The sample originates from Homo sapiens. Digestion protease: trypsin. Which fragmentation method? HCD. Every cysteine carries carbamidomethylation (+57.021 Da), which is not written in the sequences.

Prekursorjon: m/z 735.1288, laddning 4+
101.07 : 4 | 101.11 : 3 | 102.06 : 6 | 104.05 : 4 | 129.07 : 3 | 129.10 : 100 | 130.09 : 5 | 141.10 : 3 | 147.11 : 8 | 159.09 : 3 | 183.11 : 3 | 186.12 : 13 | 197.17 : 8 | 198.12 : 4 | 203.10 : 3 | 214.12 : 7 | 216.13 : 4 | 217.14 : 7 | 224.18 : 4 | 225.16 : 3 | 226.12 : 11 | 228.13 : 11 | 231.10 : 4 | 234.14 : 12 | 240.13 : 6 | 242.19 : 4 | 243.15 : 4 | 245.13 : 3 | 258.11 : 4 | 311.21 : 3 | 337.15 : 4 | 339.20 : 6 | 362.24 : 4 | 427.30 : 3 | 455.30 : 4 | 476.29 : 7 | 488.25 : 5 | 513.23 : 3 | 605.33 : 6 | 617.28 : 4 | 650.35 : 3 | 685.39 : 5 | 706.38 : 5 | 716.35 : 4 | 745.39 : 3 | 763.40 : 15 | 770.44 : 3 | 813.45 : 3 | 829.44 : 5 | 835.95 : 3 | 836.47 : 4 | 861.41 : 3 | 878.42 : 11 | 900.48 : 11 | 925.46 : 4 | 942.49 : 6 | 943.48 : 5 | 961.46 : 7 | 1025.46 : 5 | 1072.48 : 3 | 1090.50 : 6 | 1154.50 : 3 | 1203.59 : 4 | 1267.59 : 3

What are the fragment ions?
147.11 is y1 +K | 234.14 is y2 +S | 362.24 is y3 +K | 476.29 is y4 +N | 605.33 is y5 +E | 706.38 is y6 +T | 763.40 is y7 +G | 878.42 is y8 +D | 1025.46 is y9 +M[Oxidation] | 513.23 is y9(2+) | 1154.50 is y10 +E | 1267.59 is y11 +I | 242.19 is b2 +KL | 455.30 is b4 +NV | 685.39 is b6 +TE | 813.45 is b7 +Q | 942.49 is b8 +E | 770.44 is b13(2+) | 835.95 is b14(2+) +M | 129.10 is y1-H2O | 130.09 is y1-NH3 | 216.13 is y2-H2O | 745.39 is y7-H2O | 861.41 is y8-NH3 | 961.46 is y9-CH4SO | 1090.50 is y10-CH4SO | 1203.59 is y11-CH4SO | 224.18 is b2-H2O | 225.16 is b2-NH3 | 339.20 is b3-NH3 | 925.46 is b8-NH3 | 101.11 is a1 | 427.30 is a4 | 488.25 is internal DKLM | 101.07 is Imm-Q | 102.06 is Imm-E | 104.05 is Imm-M

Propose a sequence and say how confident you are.
KLNVTEQEKIDKLMIEM[Oxidation]DGTENKSK, very high

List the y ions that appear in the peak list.
y1, y2, y3, y4, y5, y6, y7, y8, y9, y10 and y11.